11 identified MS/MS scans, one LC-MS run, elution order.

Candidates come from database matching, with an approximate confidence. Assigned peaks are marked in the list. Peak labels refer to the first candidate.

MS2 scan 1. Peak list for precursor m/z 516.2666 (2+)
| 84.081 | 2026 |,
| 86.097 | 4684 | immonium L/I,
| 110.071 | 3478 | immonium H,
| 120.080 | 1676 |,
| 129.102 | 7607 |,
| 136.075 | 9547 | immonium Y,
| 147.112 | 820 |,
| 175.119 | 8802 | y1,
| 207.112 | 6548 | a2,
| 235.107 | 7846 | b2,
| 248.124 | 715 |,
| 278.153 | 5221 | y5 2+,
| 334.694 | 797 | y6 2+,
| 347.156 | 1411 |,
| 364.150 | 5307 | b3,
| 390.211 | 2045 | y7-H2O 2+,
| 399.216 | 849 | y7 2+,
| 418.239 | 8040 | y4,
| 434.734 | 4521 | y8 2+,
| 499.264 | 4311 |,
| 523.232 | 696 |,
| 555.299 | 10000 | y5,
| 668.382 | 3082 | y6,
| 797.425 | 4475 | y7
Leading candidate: YAELHGVSR
Confidence in the match: 99%
Close rivals: none
Formula: C45H70N14O14 | Mass error: -0.9 ppm | Matched intensity: 82% | Backbone bonds with an ion: 6 of 8 | Protein match: Purine nucleotidase (yrfG, Q88R75)

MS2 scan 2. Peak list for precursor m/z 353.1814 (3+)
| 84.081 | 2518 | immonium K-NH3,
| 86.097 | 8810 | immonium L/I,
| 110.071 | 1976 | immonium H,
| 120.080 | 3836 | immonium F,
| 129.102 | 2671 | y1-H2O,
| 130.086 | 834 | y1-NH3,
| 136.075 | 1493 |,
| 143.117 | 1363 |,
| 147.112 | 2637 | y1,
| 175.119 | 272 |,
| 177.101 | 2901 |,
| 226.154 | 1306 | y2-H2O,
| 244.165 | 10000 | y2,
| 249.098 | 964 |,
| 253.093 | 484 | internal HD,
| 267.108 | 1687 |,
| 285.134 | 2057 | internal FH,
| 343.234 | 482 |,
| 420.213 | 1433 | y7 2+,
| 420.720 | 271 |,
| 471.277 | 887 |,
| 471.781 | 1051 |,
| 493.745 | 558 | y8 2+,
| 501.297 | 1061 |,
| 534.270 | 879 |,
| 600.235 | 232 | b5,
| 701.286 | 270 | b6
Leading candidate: AFHDETLPK
Confidence in the match: 99%
Close rivals: none
Formula: C48H72N12O15 | Mass error: -1.5 ppm | Matched intensity: 75% | Backbone bonds with an ion: 6 of 8 | Protein match: Phosphomethylpyrimidine synthase (thiC, Q88DA5)

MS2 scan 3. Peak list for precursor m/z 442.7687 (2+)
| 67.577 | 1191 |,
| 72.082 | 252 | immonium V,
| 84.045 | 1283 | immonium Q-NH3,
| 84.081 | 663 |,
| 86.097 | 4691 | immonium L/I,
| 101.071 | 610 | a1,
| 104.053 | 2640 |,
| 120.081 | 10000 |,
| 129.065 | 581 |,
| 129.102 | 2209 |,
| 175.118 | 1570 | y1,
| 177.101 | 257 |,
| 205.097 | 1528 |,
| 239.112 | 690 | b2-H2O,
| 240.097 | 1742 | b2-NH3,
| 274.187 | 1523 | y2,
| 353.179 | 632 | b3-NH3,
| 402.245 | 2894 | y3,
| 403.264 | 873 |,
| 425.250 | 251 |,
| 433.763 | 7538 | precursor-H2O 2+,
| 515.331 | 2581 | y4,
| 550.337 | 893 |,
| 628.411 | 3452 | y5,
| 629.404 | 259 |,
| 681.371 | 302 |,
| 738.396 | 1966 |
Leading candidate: QQLLQVR
Confidence in the match: 99%
Close rivals: none
Formula: C38H69N13O11 | Mass error: -1.2 ppm | Matched intensity: 56% | Backbone bonds with an ion: 5 of 6 | Protein match: Methyl-accepting chemotaxis protein McpS (mcpS, Q88E10)

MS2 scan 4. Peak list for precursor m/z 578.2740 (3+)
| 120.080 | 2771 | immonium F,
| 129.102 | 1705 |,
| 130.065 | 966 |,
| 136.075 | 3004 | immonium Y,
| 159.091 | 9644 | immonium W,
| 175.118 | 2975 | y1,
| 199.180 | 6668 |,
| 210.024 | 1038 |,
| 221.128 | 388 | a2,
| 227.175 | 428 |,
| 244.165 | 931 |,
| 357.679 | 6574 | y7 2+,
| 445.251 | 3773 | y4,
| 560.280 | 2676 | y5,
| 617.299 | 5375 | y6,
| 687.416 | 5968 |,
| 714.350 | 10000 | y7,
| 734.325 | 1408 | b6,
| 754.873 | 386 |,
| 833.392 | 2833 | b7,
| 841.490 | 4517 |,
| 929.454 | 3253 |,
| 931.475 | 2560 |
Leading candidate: FTQGHYVWPGDAAQR
Confidence in the match: 99%
Close rivals: none
Formula: C79H109N23O22 | Mass error: -6.7 ppm | Matched intensity: 64% | Backbone bonds with an ion: 7 of 14 | Protein match: Cell division protein ZapE (PP_2352, Q88KD8)

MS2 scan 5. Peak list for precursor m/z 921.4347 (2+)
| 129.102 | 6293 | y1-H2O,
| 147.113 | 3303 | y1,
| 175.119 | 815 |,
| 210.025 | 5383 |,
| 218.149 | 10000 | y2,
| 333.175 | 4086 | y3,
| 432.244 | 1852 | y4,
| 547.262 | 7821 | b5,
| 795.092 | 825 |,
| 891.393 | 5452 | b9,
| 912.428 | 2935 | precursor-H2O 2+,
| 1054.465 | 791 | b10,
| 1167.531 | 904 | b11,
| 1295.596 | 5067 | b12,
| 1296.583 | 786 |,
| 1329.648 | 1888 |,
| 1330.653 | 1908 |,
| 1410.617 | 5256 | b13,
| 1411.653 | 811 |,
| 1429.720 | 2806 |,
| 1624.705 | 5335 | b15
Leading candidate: FRGADSAADYLQDVDAK
Confidence in the match: 98%
Close rivals: none
Formula: C79H120N22O29 | Mass error: -2.3 ppm | Matched intensity: 80% | Backbone bonds with an ion: 9 of 16 | Protein match: Class 3 aminotransferase (PP_4154, Q88FE3)

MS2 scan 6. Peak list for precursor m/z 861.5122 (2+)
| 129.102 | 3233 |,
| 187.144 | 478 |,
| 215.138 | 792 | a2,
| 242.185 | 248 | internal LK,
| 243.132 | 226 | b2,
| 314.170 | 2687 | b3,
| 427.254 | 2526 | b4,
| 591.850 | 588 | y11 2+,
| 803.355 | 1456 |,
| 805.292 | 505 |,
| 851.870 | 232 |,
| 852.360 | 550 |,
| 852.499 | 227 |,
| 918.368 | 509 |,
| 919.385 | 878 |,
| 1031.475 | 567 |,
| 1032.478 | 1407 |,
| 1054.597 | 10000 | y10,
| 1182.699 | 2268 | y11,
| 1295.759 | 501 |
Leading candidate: ELALLKPNALVVNTAR
Confidence in the match: 90%
Close rivals: none
Formula: C77H136N22O22 | Mass error: -5.9 ppm | Matched intensity: 65% | Backbone bonds with an ion: 5 of 15 | Protein match: Glycerate dehydrogenase (hprA, Q88PT6)

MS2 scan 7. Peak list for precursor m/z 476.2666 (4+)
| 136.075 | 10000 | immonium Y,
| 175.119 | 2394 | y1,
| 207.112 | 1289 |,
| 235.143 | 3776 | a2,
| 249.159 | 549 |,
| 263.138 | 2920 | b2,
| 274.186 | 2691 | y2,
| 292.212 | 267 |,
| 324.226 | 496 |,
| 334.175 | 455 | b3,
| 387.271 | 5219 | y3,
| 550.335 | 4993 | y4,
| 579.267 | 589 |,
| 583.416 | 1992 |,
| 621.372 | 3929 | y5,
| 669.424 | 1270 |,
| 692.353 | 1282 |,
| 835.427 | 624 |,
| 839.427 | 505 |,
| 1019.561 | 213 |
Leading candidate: VYAPVGTHETLLAYLVR
Confidence in the match: 90%
Close rivals: none
Formula: C89H140N22O24 | Mass error: -2.0 ppm | Matched intensity: 80% | Backbone bonds with an ion: 7 of 16 | Protein match: Bifunctional protein PutA (putA, Q88D80)

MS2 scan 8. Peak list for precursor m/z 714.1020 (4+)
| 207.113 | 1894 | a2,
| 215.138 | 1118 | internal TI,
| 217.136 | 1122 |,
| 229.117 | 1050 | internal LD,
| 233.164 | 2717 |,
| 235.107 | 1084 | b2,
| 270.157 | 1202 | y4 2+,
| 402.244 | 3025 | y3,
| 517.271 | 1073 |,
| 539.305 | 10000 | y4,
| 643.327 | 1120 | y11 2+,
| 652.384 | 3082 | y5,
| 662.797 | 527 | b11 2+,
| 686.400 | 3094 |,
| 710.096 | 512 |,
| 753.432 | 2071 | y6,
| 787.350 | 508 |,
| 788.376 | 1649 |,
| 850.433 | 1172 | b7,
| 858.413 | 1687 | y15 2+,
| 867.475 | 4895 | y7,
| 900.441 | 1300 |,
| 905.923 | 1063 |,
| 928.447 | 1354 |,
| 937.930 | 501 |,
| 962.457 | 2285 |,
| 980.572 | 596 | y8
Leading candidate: AYLHHLDKC(cam)GEMLSSMLNTIHNLR
Confidence in the match: 90%
Close rivals: none
Formula: C122H197N37O36S3 | Mass error: -3.3 ppm | Matched intensity: 67% | Backbone bonds with an ion: 11 of 23 | Protein match: Queuine tRNA-ribosyltransferase (tgt, Q88PL7)

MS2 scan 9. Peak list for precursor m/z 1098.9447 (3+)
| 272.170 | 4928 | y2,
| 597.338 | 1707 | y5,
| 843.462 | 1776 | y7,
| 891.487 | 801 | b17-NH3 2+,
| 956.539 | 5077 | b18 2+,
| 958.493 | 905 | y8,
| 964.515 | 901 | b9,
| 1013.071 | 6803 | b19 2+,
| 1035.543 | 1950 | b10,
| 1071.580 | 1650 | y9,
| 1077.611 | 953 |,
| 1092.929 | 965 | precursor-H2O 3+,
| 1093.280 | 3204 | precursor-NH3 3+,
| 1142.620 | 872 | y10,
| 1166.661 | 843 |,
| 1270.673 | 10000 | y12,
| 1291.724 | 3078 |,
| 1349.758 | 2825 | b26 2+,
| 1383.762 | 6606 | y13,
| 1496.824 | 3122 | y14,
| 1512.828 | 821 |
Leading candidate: GTVVELDHLAAAIKDKHLIGAAIDVFPVEPR
Confidence in the match: 90%
Close rivals: none
Formula: C150H244N40O43 | Mass error: -0.4 ppm | Matched intensity: 90% | Backbone bonds with an ion: 11 of 30 | Protein match: D-3-phosphoglycerate dehydrogenase (serA, Q88CM5)

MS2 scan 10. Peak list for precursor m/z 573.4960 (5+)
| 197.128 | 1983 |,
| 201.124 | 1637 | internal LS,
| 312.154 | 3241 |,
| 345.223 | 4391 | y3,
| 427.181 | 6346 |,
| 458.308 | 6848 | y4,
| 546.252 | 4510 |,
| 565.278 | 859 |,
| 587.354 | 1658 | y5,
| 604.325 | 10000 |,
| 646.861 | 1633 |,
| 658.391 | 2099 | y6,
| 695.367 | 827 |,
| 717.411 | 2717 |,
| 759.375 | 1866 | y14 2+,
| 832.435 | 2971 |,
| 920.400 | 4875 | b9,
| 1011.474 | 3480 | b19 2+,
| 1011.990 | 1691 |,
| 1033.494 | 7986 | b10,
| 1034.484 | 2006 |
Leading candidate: LADAHPAEDLLSLEGMDKDLAAELAVR
Confidence in the match: 90%
Close rivals: none
Formula: C123H203N33O43S | Mass error: +0.1 ppm | Matched intensity: 47% | Backbone bonds with an ion: 8 of 26 | Protein match: Transcription termination/antitermination protein NusA (nusA, Q88DV6)

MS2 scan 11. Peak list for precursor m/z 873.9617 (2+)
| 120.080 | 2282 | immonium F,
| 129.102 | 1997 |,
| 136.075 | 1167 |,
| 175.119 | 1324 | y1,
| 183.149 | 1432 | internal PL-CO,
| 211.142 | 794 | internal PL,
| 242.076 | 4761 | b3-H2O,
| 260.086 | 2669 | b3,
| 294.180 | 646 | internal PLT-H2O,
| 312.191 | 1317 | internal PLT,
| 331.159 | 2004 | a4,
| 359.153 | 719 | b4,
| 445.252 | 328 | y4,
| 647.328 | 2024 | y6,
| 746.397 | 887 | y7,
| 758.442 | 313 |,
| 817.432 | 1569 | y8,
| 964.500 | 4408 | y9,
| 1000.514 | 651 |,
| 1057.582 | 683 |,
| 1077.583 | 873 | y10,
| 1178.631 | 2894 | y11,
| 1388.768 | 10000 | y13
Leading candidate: DSGVPLTIFAVAMAAQR
Confidence in the match: 99%
Close rivals: none
Formula: C77H127N21O23S | Mass error: -2.6 ppm | Matched intensity: 89% | Backbone bonds with an ion: 10 of 16 | Protein match: Allantoinase (puuE, Q88F13)

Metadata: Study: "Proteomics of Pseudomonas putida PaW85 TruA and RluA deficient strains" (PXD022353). Origin (species): Pseudomonas putida KT2440. Experimental condition: strain: PaW85 (KT2440 isogenic); material: whole cells; genotype: rluA deletion; medium: M9 glucose + casamino acids; time: mid-log phase. Proteins were proteolysed with trypsin. Data acquired on LTQ Orbitrap XL.